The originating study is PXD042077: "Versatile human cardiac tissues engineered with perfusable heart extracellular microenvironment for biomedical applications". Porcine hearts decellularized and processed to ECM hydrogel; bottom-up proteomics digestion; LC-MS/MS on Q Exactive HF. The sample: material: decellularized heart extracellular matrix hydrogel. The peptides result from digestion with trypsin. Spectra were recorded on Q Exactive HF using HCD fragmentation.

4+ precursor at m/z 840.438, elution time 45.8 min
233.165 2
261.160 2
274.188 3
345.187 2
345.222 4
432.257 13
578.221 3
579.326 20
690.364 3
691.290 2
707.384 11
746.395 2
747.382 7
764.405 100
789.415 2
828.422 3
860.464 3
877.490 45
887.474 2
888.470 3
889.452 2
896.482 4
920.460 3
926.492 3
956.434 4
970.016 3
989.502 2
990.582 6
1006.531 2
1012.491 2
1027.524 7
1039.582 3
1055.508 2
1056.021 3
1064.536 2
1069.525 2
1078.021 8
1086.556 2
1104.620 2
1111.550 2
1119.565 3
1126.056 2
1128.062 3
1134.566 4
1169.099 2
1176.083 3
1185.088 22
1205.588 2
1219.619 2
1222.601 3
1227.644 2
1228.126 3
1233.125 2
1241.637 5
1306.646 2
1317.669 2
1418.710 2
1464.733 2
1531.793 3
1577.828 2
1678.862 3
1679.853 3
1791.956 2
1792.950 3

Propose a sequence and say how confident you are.
TLSGTTEESKRDILFLFDGSGNLLGQFSAVR
Confidence: very strong, 99%

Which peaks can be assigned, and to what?
764.405 -> y7, 877.490 -> y8, 1185.088 -> b22 2+, 579.326 -> y5, 432.257 -> y4, 707.384 -> y6, 1027.524 -> b18 2+, 747.382 -> y7-NH3, 990.582 -> y9, 1241.637 -> b23 2+, 345.222 -> y3, 896.482 -> b16 2+, 1176.083 -> b22-H2O 2+, 1531.793 -> b14, 1679.853 -> b15 isotope, 1792.950 -> b16 isotope, 970.016 -> b17 2+, 1128.062 -> b21 2+, 860.464 -> y8-NH3, 274.188 -> y2, 690.364 -> y6-NH3, 1678.862 -> b15, 1119.565 -> b21-NH3 2+, 887.474 -> b16-H2O 2+, 1418.710 -> b13, 1317.669 -> b25-H2O 2+, 233.165 -> int LF-CO, 1104.620 -> y10, 261.160 -> int LF, 1086.556 -> y30 3+, 1791.956 -> b16, 345.187 -> y6-H2O 2+, 1233.125 -> b23-NH3 2+, 746.395 -> y7-H2O

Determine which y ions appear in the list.
y2, y3, y4, y5, y6, y7, y8, y9, y10 and y30.

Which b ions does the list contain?
b13, b14, b15, b16, b17, b18, b21, b22 and b23.

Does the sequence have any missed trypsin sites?
Total missed: 2 (after K10 and R11).

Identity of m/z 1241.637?
The ion b23 2+ gives the peak at m/z 1241.637; it corresponds to the first 23 residues (TLSGTTEESKRDILFLFDGSGNL), charge 2+.